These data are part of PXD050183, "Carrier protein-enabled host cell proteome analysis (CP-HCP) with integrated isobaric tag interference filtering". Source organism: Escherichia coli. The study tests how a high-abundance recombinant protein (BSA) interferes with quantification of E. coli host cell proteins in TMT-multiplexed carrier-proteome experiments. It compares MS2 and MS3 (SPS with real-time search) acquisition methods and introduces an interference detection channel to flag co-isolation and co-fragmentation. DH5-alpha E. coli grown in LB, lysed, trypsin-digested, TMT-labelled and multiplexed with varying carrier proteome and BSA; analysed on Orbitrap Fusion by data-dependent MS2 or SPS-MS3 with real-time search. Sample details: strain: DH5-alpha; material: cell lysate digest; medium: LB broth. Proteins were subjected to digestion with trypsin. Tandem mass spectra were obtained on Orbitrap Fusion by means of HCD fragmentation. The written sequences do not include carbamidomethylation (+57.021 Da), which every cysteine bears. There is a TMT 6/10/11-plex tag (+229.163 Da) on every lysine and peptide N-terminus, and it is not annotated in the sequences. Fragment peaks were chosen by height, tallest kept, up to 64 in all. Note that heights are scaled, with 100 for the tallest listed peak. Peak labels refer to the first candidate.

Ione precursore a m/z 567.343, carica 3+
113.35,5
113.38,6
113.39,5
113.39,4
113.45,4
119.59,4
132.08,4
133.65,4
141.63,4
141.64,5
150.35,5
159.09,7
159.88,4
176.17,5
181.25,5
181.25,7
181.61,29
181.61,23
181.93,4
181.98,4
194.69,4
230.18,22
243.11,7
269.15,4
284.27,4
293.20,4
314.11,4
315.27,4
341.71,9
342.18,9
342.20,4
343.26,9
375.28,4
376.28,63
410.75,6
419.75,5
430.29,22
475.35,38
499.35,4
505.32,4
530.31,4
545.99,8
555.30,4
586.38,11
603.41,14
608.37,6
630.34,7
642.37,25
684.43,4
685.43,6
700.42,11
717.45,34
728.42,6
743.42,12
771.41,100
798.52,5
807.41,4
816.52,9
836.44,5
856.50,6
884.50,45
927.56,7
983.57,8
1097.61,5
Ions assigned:
mz,ion
376.28,y1
475.35,y2
603.41,y3
717.45,y4
816.52,y5
343.26,b1
430.29,b2
642.37,b4
771.41,b5
884.50,b6
983.57,b7
1097.61,b8
586.38,y3-NH3
700.42,y4-NH3
315.27,a1
499.35,a3
743.42,a5
856.50,a6
243.11,internal NQ
Putative peptide: LSPDEIVNQVK
Conf.: 99%
Runners-up: none found
PTMs: only the fixed ones; Formula: C70[13C]8H132N16[15N]2O23; Explained intensity: 60%; Bonds covered: 9 of 10; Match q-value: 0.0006; Protein: NADH-quinone oxidoreductase subunit F (nuoF, P31979); Order not shown by the fragments: P3-D4